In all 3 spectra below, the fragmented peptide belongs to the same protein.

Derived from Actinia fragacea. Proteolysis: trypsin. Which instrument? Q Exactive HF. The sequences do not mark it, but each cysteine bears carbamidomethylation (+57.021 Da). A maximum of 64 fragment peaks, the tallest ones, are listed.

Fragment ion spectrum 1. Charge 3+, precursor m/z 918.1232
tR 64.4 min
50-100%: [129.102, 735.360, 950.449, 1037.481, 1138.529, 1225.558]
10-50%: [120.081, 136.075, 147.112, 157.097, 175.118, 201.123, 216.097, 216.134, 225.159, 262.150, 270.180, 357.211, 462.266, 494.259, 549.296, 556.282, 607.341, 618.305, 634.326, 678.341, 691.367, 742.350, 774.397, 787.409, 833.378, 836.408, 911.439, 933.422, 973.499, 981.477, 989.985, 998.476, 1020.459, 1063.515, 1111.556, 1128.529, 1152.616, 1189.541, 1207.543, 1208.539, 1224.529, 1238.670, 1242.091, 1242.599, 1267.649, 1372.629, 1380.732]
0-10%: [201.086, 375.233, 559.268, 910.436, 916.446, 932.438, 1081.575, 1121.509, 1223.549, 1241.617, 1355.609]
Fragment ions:
- 175.118: y(1)
- 262.150: y(2)
- 375.233: y(3)
- 462.266: y(4)
- 549.296: y(5)
- 678.341: y(6)
- 735.360: y(7)
- 836.408: y(8)
- 950.449: y(9)
- 1037.481: y(10)
- 1138.529: y(11)
- 1225.558: y(12)
- 1372.629: y(13)
- 989.985: y(19)++
- 1242.091: y(24)++
- 157.097: b(2)
- 270.180: b(3)
- 357.211: b(4)
- 559.268: b(6)
- 774.397: b(8)
- 1081.575: b(11)
- 1152.616: b(12)
- 1267.649: b(13)
- 634.326: b(13)++
- 1380.732: b(14)
- 932.438: y(9)-H2O
- 933.422: y(9)-NH3
- 1020.459: y(10)-NH3
- 1121.509: y(11)-NH3
- 1207.543: y(12)-H2O
- 1208.539: y(12)-NH3
- 1355.609: y(13)-NH3
- 981.477: y(19)-NH3++
- 129.102: a(2)
- 201.123: int. LS
- 216.097: int. NT
- 216.134: int. SK
- 494.259: int. PPIAD
- 607.341: int. PPIADL
- 120.081: Imm-F
- 1242.599: y(24)++ isotope
Match: GVLSDSSKPPIADLFSTSNTGESSISR, probability 0.99
Another precursor seems to contribute: AYHEQLSVAEITNACFEPANQMVK [z=3] - y(1) 147.112, b(6) 742.350, y(7) 787.409, y(8) 916.446, y(9) 1063.515, b(10) 1128.529, y(10) 1223.549, b(11) 1241.617

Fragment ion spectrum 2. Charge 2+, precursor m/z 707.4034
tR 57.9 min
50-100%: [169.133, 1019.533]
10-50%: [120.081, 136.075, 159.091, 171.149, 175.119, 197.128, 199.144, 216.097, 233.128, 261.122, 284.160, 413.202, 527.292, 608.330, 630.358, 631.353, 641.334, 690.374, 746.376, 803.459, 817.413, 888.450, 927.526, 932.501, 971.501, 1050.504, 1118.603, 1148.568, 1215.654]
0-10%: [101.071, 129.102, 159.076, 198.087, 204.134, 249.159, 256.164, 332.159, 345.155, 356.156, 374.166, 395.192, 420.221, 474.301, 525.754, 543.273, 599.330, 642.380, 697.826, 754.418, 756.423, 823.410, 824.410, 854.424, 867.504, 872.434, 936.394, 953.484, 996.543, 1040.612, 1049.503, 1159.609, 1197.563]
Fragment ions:
- 175.119: y(1)
- 474.301: y(4)
- 690.374: y(6)
- 803.459: y(7)
- 932.501: y(8)
- 1019.533: y(9)
- 1118.603: y(10)
- 1215.654: y(11)
- 608.330: y(11)++
- 199.144: b(2)
- 599.330: y(11)-H2O++
- 171.149: a(2)
- 284.160: int. PVS
- 413.202: int. PVSE
Match: VVPVSELSELSVR, probability 0.99
Another precursor seems to contribute: KGEDLLESVPYAADTIQNR [z=3] - b(5) 543.273, y(5) 631.353, y(6) 746.376, y(7) 817.413, b(8) 872.434, y(8) 888.450, b(9) 971.501, y(10) 1148.568

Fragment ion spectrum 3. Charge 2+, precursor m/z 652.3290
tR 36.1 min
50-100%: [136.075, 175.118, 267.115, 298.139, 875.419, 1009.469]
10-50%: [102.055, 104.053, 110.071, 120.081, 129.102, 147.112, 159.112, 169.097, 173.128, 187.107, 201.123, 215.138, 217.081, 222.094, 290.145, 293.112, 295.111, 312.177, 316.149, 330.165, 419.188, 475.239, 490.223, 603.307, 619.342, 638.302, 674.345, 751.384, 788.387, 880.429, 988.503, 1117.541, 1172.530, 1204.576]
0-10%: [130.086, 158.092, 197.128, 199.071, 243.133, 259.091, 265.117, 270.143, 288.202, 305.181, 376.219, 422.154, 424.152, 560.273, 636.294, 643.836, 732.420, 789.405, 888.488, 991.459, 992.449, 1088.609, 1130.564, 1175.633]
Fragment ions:
- 175.118: y(1)
- 290.145: y(2)
- 419.188: y(3)
- 490.223: y(4)
- 603.307: y(5)
- 674.345: y(6)
- 788.387: y(7)
- 875.419: y(8)
- 988.503: y(9)
- 1117.541: y(10)
- 1204.576: y(11)
- 187.107: b(2)
- 316.149: b(3)
- 158.092: y(1)-NH3
- 169.097: b(2)-H2O
- 298.139: b(3)-H2O
- 159.112: a(2)
- 330.165: int. SEL
- 102.055: Imm-E
Match: VSELSNALAEDR, probability 0.99
Another precursor seems to contribute: MYEELYYHR [z=2] - b(2) 295.111, y(2) 312.177, b(3) 424.152, y(3) 475.239, y(4) 638.302, y(5) 751.384, y(6) 880.429, y(7) 1009.469, y(8) 1172.530

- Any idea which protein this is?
  Unconventional myosin-XVIIIa-like (LOC116286766, A0A6P8H9N8, Actinia tenebrosa).